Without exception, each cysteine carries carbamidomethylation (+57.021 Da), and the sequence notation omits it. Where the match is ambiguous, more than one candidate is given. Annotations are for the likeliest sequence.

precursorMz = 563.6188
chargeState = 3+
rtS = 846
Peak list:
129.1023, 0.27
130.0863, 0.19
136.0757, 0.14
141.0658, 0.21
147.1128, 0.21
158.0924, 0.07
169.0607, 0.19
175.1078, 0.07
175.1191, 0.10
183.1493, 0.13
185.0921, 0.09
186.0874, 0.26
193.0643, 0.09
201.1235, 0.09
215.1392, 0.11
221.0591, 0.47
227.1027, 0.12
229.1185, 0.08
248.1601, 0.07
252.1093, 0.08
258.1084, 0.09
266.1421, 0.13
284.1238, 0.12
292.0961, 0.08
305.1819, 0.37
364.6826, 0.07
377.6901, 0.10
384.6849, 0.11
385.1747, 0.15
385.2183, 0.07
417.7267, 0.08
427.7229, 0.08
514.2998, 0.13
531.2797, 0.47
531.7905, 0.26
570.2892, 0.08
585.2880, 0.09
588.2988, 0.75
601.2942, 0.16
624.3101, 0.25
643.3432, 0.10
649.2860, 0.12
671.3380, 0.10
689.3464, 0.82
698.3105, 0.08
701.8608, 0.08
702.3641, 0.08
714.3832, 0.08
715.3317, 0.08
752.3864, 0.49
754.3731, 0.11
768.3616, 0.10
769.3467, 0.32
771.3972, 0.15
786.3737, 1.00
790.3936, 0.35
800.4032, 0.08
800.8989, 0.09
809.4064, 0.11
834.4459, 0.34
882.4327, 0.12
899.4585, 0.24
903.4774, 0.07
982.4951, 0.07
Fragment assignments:
786.3737  b7
689.3464  y7
588.2988  y6
752.3864  y14(2+)
531.2797  y5
305.1819  y3
790.3936  y8
769.3467  b7-NH3
129.1023  y1-H2O
186.0874  b2
899.4585  b8
147.1128  y1
169.0607  b2-NH3
130.0863  y1-NH3
385.1747  b7-NH3(2+)
266.1421  y5(2+)
284.1238  int GPE
882.4327  b8-NH3
227.1027  int PE
809.4064  y15(2+)
215.1392  int IT
384.6849  b7-H2O(2+)
768.3616  b7-H2O
800.8989  y15-NH3(2+)
201.1235  int LD-CO
229.1185  int LD
800.4032  y15-H2O(2+)
702.3641  y13(2+) M+1
570.2892  y6-H2O
701.8608  y13(2+)
982.4951  b9-H2O
158.0924  a2
248.1601  y2
903.4774  y9
385.2183  int DRL
ID: ANTDRLDITTGPEGTK
Match probability: 0.99
Could also be: none close
Mods: none
Formula: C69H117N21O28
Calculated monoisotopic mass: 1687.8377 Da
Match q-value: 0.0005
Protein: Anti-sigma regulatory factor (Ser/Thr protein kinase) (rsbW, B5Y6Z6)
Position in protein: 122-137
Precursor neutral mass: 1687.835 Da
Stretches of unproven order: D4-D7, P12-E13

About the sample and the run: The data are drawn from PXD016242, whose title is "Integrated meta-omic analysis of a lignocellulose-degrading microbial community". Digestion protease: trypsin. Acquired on Q Exactive with HCD.